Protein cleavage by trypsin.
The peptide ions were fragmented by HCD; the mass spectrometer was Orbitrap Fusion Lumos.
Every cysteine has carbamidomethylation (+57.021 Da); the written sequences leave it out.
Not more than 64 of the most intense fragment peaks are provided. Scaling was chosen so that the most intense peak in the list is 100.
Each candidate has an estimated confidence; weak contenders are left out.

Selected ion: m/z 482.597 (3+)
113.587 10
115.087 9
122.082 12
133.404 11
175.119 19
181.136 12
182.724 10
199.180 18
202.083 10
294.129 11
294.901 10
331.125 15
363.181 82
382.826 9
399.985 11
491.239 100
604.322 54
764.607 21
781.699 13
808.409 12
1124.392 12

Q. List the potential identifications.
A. {"SNEILTAIIQGMR": 0.99}

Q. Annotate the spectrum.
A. 175.119 y(1), 363.181 y(3), 491.239 y(4), 604.322 y(5), 202.083 b(2), 331.125 b(3)